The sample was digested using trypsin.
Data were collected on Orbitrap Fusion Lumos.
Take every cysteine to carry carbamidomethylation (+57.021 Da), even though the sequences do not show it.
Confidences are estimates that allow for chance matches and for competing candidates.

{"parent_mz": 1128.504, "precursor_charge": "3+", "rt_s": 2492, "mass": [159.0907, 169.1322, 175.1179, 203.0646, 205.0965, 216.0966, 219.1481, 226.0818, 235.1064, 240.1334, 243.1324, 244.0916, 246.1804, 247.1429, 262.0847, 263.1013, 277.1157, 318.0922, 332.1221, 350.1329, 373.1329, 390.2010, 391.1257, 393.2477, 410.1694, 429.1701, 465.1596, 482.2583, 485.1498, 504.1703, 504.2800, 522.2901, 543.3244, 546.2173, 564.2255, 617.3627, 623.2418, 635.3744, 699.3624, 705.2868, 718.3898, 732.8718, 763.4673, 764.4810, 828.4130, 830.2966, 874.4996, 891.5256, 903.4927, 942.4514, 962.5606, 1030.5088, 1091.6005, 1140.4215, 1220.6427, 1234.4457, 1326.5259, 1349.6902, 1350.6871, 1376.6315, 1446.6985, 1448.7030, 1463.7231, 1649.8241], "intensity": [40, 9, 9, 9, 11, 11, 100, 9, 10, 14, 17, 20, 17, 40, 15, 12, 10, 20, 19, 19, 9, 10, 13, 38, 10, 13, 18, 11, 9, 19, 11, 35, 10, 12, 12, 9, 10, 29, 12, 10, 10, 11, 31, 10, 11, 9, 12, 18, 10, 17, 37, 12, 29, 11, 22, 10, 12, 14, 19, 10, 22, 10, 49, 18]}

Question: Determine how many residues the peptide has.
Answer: Length: 28 residues.

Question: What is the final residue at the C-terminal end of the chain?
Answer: K, lysine.

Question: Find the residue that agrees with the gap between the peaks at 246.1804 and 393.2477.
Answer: Delta = 147.0673; match: phenylalanine (F) (residue mass 147.0684).

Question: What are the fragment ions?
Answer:
159.0907,Imm-W
203.0646,internal SD
205.0965,internal GF
216.0966,internal NE-CO
219.1481,a2
226.0818,internal NE-H2O
235.1064,internal FS
243.1324,internal IE
244.0916,internal NE
246.1804,y2
247.1429,b2
262.0847,internal M(+15.99)N
263.1013,internal FD
277.1157,internal EF
318.0922,internal SDD
332.1221,internal FSD-H2O
350.1329,internal FSD
373.1329,internal NEE
390.2010,internal IEF
391.1257,internal M(+15.99)NE
393.2477,y3
410.1694,internal FFD
429.1701,internal NEQG
465.1596,internal FSDD
504.1703,internal SDDW
504.2800,y4-H2O
522.2901,y4
546.2173,b5-H2O
564.2255,b5
617.3627,y5-H2O
635.3744,y5
763.4673,y6
874.4996,y7-NH3
891.5256,y7
962.5606,y8
1091.6005,y9
1140.4215,b9
1220.6427,y10
1349.6902,y11
1350.6871,y11 13C
1446.6985,y12-NH3
1463.7231,y12
1649.8241,y14

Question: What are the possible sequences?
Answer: VFSDDWM(+15.99)NEQGFFDSVNEEEAQKIEFVK
Confidence: 0.99

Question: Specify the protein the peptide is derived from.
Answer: Pyridoxal-5'-phosphate-dependent enzyme, beta subunit (Fjoh_2557, A5FGU2), residues 319 to 346.

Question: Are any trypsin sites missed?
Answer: Count: 1. Location: after K23.

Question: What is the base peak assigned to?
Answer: The ion a2 gives the peak at m/z 219.1481; it corresponds to the first 2 residues (VF), charge 1+, minus CO.